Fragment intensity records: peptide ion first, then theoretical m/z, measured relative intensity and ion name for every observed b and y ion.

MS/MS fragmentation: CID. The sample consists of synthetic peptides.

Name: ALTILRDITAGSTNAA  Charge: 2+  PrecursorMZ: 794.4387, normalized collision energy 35
275.1350 | 9 (y3)
286.1761 | 4 (b3)
376.1827 | 13 (y4)
399.2602 | 4 (b4)
463.2147 | 18 (y5)
499.3057 | 4 (b9²⁺)
512.3442 | 9 (b5)
520.2361 | 167 (y6)
534.8242 | 3 (b10²⁺)
538.7702 | 3 (y11²⁺)
563.3350 | 8 (b11²⁺)
591.2733 | 139 (y7)
595.3122 | 3 (y12²⁺)
606.8510 | 23 (b12²⁺)
651.8542 | 13 (y13²⁺)
657.3748 | 40 (b13²⁺)
668.4454 | 49 (b6)
692.3210 | 206 (y8)
702.3781 | 25 (y14²⁺)
714.3963 | 59 (b14²⁺)
749.9149 | 1000 (b15²⁺)
758.9201 | 31 (y15²⁺)
783.4723 | 21 (b7)
805.4050 | 9 (y9)
896.5564 | 268 (b8)
920.4319 | 27 (y10)
997.6041 | 227 (b9)
1068.6411 | 453 (b10)
1076.5331 | 35 (y11)
1125.6626 | 80 (b11)
1189.6172 | 20 (y12)
1212.6947 | 53 (b12)
1302.7012 | 5 (y13)
1313.7423 | 63 (b13)
1403.7489 | 3 (y14)
1427.7853 | 3 (b14)

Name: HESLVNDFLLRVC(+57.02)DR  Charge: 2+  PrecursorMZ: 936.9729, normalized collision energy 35
267.1088 | 19 (b2)
290.1459 | 16 (y2)
354.1408 | 32 (b3)
398.1852 | 18 (b7²⁺)
450.1765 | 45 (y3)
466.2607 | 27 (y7²⁺)
467.2249 | 123 (b4)
528.2615 | 75 (b9²⁺)
539.7949 | 186 (y8²⁺)
549.2449 | 114 (y4)
566.2933 | 120 (b5)
597.3084 | 49 (y9²⁺)
654.3299 | 54 (y10²⁺)
662.8541 | 84 (b11²⁺)
680.3362 | 101 (b6)
703.8641 | 97 (y11²⁺)
705.3461 | 65 (y5)
712.3882 | 64 (b12²⁺)
760.4061 | 167 (y12²⁺)
792.4036 | 31 (b13²⁺)
795.3632 | 1000 (b7)
803.9221 | 900 (y13²⁺)
818.4301 | 70 (y6)
849.9171 | 61 (b14²⁺)
868.4434 | 122 (y14²⁺)
942.4316 | 38 (b8)
1055.5156 | 41 (b9)
1078.5826 | 413 (y8)
1168.5997 | 83 (b10)
1193.6095 | 24 (y9)
1307.6525 | 53 (y10)
1324.7008 | 50 (b11)
1406.7209 | 9 (y11)
1519.8049 | 15 (y12)
1583.7999 | 21 (b13)
1606.8370 | 3 (y13)
1698.8268 | 854 (b14)

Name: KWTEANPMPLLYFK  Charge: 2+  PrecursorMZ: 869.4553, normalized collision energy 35
294.1812 | 121 (y2)
315.1815 | 85 (b2)
414.2060 | 22 (b7²⁺)
416.2292 | 57 (b3)
456.2566 | 63 (y7²⁺)
457.2445 | 220 (y3)
528.2526 | 70 (b9²⁺)
545.2719 | 72 (b4)
570.3286 | 102 (y4)
597.3230 | 21 (y10²⁺)
616.3090 | 191 (b5)
641.3367 | 56 (b11²⁺)
661.8443 | 50 (y11²⁺)
683.4127 | 53 (y5)
712.3682 | 127 (y12²⁺)
722.8683 | 114 (b12²⁺)
730.3519 | 156 (b6)
780.4655 | 576 (y6)
796.4025 | 180 (b13²⁺)
805.4078 | 292 (y13²⁺)
827.4046 | 211 (b7)
911.5059 | 95 (y7)
958.4451 | 230 (b8)
1008.5587 | 1000 (y8)
1055.4979 | 26 (b9)
1122.6016 | 549 (y9)
1168.5819 | 102 (b10)
1193.6387 | 259 (y10)
1281.6660 | 266 (b11)
1322.6813 | 115 (y11)
1423.7290 | 236 (y12)
1444.7294 | 198 (b12)
1591.7977 | 80 (b13)
1609.8083 | 115 (y13)